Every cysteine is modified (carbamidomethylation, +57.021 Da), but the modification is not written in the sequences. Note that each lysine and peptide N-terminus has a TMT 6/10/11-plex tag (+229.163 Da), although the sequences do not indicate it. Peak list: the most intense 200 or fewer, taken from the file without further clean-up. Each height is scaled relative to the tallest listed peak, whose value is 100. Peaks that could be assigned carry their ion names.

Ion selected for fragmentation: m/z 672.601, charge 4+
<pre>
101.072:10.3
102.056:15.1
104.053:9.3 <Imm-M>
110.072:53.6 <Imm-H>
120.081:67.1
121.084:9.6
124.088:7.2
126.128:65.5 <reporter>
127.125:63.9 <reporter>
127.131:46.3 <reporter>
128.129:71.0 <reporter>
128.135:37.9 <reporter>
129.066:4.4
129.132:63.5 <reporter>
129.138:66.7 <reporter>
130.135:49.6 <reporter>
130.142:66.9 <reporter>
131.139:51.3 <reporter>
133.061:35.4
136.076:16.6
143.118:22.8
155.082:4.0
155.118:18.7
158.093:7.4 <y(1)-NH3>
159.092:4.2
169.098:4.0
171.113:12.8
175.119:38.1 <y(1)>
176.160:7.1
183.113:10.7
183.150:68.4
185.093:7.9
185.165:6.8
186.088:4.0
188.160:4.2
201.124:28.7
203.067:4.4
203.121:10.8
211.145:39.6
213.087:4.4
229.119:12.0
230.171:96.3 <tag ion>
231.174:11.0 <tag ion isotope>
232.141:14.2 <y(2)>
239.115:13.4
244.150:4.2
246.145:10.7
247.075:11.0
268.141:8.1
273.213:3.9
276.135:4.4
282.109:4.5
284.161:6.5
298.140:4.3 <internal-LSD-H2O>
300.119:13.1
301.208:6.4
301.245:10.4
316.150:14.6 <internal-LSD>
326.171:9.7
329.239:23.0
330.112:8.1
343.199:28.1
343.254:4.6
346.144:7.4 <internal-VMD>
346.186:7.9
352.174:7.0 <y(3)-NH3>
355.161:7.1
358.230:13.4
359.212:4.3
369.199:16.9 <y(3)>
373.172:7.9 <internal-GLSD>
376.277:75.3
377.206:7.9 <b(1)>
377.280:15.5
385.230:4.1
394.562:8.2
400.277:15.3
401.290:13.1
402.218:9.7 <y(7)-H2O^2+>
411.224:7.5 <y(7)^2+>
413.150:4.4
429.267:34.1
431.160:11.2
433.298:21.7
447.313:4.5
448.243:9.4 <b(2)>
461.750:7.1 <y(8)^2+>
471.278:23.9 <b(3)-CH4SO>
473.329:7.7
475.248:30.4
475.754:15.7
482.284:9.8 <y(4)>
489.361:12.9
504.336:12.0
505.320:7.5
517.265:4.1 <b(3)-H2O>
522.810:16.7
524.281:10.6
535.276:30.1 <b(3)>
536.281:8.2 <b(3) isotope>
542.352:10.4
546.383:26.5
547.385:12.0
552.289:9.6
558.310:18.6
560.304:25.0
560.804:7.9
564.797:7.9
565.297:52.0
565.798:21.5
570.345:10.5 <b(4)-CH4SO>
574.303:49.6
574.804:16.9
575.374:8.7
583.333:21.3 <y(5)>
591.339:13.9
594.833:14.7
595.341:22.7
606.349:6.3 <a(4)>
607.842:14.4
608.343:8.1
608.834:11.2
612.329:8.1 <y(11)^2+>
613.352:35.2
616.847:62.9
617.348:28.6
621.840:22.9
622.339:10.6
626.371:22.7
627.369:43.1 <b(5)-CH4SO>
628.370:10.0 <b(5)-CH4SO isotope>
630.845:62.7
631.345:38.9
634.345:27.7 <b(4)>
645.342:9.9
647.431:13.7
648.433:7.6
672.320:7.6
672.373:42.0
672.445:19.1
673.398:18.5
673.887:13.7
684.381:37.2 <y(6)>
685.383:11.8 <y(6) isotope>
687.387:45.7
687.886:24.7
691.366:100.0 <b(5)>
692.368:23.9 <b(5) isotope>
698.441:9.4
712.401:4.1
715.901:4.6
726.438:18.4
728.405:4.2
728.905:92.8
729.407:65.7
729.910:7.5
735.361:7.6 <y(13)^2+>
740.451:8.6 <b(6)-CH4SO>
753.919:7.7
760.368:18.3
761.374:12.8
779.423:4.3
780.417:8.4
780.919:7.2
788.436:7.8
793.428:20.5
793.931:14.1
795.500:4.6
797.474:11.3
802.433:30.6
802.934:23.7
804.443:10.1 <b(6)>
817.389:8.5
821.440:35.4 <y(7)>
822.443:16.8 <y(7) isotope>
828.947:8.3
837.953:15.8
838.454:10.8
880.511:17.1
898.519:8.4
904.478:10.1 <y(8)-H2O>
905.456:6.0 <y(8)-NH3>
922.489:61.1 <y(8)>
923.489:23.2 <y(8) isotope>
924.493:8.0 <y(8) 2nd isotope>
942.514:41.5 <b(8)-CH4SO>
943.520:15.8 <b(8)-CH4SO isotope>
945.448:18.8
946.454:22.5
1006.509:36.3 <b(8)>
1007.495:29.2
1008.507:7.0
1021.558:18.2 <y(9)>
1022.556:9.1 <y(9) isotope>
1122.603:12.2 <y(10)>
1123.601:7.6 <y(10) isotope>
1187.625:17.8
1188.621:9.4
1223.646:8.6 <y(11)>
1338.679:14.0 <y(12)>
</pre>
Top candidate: M[+15.9949]ASVGLSDIVMDTTVTHTTIHGR - 99%
Formula: C110[13C]4H192N31[15N]O38S2
Bonds covered: 20 of 22
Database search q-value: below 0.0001
Order not shown by the fragments: S7-D8, I9-V10
Likely co-fragmented peptide: AGAESDGQFQFTGIK/3 at m/z 672.03, with b(2) 358.230, y(1) 376.277, b(3) 429.267, y(2) 489.361, y(3) 546.383, b(4) 558.310, b(5) 645.342, y(4) 647.431, b(6) 760.368, b(7) 817.389, b(8) 945.448

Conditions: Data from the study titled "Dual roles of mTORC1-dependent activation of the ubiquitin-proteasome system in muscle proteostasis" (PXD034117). This sample is of Mus musculus origin. Conditions of this sample: material: skeletal muscle. Enzyme used for proteolysis: trypsin. The mass spectrometer was Q Exactive HF.